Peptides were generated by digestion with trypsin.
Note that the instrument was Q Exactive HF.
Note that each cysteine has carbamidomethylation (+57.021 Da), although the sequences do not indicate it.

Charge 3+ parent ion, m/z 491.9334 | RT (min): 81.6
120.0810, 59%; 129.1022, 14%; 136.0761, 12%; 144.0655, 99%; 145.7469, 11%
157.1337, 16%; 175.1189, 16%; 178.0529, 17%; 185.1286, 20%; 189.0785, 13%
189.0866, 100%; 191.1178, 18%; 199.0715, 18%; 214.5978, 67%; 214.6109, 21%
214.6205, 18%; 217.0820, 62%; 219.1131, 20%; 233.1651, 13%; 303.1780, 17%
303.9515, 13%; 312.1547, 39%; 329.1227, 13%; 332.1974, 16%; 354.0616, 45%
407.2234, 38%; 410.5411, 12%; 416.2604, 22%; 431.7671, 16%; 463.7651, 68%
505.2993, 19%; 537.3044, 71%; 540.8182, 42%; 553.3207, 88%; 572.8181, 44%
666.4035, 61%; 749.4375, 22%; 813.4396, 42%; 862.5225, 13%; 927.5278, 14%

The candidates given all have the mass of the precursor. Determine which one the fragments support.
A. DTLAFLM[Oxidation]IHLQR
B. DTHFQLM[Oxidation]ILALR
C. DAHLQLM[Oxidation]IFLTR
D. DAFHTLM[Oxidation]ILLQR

Selected: A, DTLAFLM[Oxidation]IHLQR.

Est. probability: 99%
Explained peaks: 120.0810 = imm. F, 157.1337 = internal-LA-28, 175.1189 = y1, 185.1286 = internal-LA, 189.0866 = a2, 191.1178 = internal-AF-28, 199.0715 = b2-18, 217.0820 = b2, 219.1131 = internal-AF, 303.1780 = y2, 312.1547 = b3-18, 332.1974 = internal-LAF, 407.2234 = y6(2+), 416.2604 = y3, 431.7671 = y7-64(2+), 463.7651 = y7(2+), 505.2993 = y8-64(2+), 537.3044 = y8(2+), 540.8182 = y9-64(2+), 553.3207 = y4, 572.8181 = y9(2+), 666.4035 = y5, 749.4375 = y6-64, 813.4396 = y6, 862.5225 = y7-64